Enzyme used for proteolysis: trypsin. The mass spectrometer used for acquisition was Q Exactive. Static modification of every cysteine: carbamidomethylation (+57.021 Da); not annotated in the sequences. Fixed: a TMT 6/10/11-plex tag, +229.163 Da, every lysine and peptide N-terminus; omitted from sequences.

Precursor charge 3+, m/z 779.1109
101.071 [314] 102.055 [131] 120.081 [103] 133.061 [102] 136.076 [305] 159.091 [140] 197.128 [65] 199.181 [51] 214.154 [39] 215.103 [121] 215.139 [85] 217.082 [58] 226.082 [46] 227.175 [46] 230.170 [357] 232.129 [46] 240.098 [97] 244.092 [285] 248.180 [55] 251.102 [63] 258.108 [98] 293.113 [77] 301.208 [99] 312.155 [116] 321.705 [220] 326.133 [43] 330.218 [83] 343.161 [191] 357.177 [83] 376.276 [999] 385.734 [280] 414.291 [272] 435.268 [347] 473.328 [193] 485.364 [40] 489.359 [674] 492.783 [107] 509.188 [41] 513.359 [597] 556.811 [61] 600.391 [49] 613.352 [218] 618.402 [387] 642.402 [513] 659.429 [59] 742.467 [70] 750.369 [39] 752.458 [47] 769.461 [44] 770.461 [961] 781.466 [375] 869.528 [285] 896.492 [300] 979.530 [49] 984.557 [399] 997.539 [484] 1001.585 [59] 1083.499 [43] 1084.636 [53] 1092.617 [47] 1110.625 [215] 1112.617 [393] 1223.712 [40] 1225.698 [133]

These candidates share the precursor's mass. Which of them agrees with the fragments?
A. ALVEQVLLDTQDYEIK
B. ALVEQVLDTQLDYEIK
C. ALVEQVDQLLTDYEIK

C - ALVEQVDQLLTDYEIK. Matching b and y ions: 11 for A, 11 for B and 17 for C.

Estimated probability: 0.99
Ion assignments: 101.071 (immonium Q); 102.055 (immonium E); 136.076 (immonium Y); 197.128 (internal LT-H2O); 199.181 (internal LL-CO); 215.103 (internal VD); 215.139 (internal LT); 217.082 (internal TD); 227.175 (internal LL); 230.170 (cleaved tag); 240.098 (internal EQ-H2O); 244.092 (internal DQ); 258.108 (internal EQ); 293.113 (internal YE); 301.208 (b1); 343.161 (internal QVD); 357.177 (internal VEQ); 376.276 (y1); 414.291 (b2); 485.364 (a3); 489.359 (y2); 509.188 (internal TDYE); 513.359 (b3); 600.391 (y3-H2O); 618.402 (y3); 642.402 (b4); 742.467 (a5); 770.461 (b5); 781.466 (y4); 869.528 (b6); 896.492 (y5); 979.530 (y6-H2O); 984.557 (b7); 997.539 (y6); 1092.617 (y7-H2O); 1110.625 (y7); 1112.617 (b8); 1223.712 (y8); 1225.698 (b9)